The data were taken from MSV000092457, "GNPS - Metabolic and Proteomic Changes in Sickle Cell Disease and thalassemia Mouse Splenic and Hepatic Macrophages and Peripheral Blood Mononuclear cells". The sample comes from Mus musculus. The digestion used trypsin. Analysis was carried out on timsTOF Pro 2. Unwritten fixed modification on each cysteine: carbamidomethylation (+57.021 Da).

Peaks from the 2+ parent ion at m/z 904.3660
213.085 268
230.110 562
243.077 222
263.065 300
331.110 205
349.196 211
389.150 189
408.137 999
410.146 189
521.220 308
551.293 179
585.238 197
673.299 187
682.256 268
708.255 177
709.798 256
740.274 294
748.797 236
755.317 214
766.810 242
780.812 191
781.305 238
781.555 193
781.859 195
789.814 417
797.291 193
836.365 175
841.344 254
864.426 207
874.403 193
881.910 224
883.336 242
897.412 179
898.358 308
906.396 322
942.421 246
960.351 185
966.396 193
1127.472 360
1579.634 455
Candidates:
  YEDICPSTHNM[+15.9949]DVPN (prob. 80%)
  YEDICP[+15.9949]STHNMDVPN (prob. 5%)
Too few site-determining ions to place the modification firmly.
Observed mass: 1806.717 Da
Peak annotations for the leading candidate: y2 +PN (230.11), y10 (1127.47), b3 +YED (408.14), b4 +I (521.22), b12²⁺ (740.27), b13²⁺ +V (789.81), y2-NH3 (213.09), b13-H2O²⁺ (780.81), b13-NH3²⁺ (781.31)